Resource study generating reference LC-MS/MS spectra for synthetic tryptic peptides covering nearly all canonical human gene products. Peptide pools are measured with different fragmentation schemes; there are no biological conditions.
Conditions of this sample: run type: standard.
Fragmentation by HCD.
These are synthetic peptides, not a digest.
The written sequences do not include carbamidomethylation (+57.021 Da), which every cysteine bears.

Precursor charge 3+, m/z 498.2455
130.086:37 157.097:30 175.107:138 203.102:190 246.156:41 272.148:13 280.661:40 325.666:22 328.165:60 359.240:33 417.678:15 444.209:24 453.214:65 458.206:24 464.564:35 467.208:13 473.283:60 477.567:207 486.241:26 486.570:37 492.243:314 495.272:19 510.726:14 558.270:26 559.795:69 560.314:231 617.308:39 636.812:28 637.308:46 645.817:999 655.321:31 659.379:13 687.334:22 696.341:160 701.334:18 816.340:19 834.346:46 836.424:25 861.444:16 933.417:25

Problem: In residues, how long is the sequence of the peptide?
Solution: Peptide length = 14 residues.

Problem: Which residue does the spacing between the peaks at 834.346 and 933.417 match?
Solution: Here the gap is 99.071, a match for valine (V) with its residue mass of 99.068.

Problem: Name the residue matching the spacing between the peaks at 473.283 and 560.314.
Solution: The spacing of 87.031 matches serine (S), whose residue mass is 87.032.

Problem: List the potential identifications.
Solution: TTGDEKDSVSNIAR - 0.99

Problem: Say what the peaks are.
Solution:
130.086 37 none
157.097 30 none
175.107 138 a(2)
203.102 190 b(2)
246.156 41 y(2)
272.148 13 y(5)-NH3²⁺
280.661 40 y(5)²⁺
325.666 22 none
328.165 60 none
359.240 33 y(3)
417.678 15 b(8)²⁺
444.209 24 none
453.214 65 none
458.206 24 b(9)-H2O²⁺
464.564 35 y(13)³⁺
467.208 13 b(9)²⁺
473.283 60 y(4)
477.567 207 none
486.241 26 none
486.570 37 none
492.243 314 parent-H2O³⁺
495.272 19 y(9)²⁺
510.726 14 b(10)²⁺
558.270 26 none
559.795 69 y(10)²⁺
560.314 231 y(5)
617.308 39 y(11)²⁺
636.812 28 y(12)-H2O²⁺
637.308 46 y(12)-NH3²⁺
645.817 999 y(12)²⁺
655.321 31 none
659.379 13 y(6)
687.334 22 y(13)-H2O²⁺
696.341 160 y(13)²⁺
701.334 18 none
816.340 19 b(8)-H2O
834.346 46 b(8)
836.424 25 none
861.444 16 y(8)
933.417 25 b(9)